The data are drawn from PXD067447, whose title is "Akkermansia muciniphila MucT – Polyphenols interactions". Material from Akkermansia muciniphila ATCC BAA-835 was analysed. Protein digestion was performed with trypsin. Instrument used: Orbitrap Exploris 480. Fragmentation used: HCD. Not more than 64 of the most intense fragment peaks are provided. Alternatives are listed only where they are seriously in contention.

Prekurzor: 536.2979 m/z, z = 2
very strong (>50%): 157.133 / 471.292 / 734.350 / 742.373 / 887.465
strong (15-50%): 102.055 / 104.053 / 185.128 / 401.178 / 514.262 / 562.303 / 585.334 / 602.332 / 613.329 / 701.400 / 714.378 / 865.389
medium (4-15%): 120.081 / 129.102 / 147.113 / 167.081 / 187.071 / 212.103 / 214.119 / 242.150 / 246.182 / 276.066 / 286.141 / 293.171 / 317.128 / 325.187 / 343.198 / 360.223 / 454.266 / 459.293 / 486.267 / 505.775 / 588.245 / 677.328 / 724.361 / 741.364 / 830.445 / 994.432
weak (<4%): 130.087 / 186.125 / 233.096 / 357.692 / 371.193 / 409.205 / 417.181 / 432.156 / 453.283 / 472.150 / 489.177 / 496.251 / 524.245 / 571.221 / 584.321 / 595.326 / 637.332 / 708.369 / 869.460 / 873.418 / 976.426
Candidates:
1. AIGEVMPNLK | 99%
Mods: none | Molecular formula: C47H82N12O14S | Monoisotopic mass: 1070.5794 Da | Precursor error: +1.7 ppm | Cleavages seen: 6 of 9 | Protein: Glyceraldehyde-3-phosphate dehydrogenase (Amuc_1417, B2UKW7) | Location: 214-223 | Taxon: Akkermansia muciniphila | Measured neutral mass: 1070.581 Da | Order not shown by the fragments: A1-I2, P7-L9
What each peak is:
m/z 102.06: imm(E)
m/z 104.05: imm(M)
m/z 129.10: y1-H2O
m/z 130.09: y1-NH3
m/z 147.11: y1
m/z 157.13: a2
m/z 185.13: b2
m/z 187.07: int(GE)
m/z 212.10: int(PN)
m/z 242.15: b3
m/z 286.14: int(GEV)
m/z 325.19: int(PNL)
m/z 343.20: a4
m/z 371.19: b4
m/z 417.18: int(GEVM)
m/z 453.28: y4-H2O
m/z 454.27: y4-NH3
m/z 471.29: y4
m/z 602.33: y5
m/z 701.40: y6
m/z 830.45: y7
m/z 869.46: y8-H2O
m/z 887.47: y8
Looks chimeric with: ERDLVEMGDCVNVK, 3+, precursor 536.26. Ions: y2 246.18, y3 360.22, b3 401.18, y4 459.29, b4 514.26, y5 562.30, b5 613.33, y6 677.33, y7 734.35, b6 742.37, y8 865.39, b7 873.42, y9 994.43